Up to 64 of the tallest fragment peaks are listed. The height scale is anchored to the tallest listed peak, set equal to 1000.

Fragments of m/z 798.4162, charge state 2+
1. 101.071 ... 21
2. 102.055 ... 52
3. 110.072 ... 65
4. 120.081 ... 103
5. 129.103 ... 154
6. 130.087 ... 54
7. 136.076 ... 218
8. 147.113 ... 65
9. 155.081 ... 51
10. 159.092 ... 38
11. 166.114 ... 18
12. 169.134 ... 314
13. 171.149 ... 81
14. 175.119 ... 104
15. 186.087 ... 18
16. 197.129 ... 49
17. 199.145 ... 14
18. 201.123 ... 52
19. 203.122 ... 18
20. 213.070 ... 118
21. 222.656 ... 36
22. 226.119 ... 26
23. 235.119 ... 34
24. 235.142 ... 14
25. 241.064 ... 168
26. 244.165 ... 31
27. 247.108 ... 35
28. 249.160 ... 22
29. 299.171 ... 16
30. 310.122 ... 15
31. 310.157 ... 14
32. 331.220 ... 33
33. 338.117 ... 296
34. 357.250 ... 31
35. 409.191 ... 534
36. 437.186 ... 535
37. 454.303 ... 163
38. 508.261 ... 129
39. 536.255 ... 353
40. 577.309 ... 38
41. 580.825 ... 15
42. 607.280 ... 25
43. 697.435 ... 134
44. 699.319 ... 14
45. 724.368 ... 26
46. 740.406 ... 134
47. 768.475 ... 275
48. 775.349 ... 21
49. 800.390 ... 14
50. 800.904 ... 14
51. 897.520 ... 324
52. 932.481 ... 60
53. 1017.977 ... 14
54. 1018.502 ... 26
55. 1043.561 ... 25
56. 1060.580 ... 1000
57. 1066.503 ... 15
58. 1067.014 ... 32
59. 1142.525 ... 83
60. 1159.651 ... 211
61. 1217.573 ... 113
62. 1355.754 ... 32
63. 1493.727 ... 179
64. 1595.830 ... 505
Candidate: C(pyrocam)PPVVYEASRPPLK (0.75)
Measured neutral mass: 1594.818 Da
Fragment annotation:
ion	m/z
imm. E	102.055
y1-H2O	129.103
y1-NH3	130.087
imm. Y	136.076
y1	147.113
internal-PV-CO	169.134
internal-VV-CO	171.149
internal-PV	197.129
internal-VV	199.145
a2	213.070
b2	241.064
a3	310.122
b3	338.117
y3	357.250
a4	409.191
b4	437.186
y4	454.303
a5	508.261
b5	536.255
y6	697.435
b6	699.319
y7	768.475
y8	897.520
y9-NH3	1043.561
y9	1060.580
b10	1142.525
y10	1159.651
parent	1595.830

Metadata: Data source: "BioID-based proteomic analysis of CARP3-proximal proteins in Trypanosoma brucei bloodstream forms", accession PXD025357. Sample organism: Trypanosoma brucei. Conditions of this sample: material: cells; time: bloodstream form. Proteins were proteolysed with trypsin. The spectra were recorded on Q Exactive. The peak lists were processed by MaxQuant, which moves fragments of known charge to their 1+ m/z.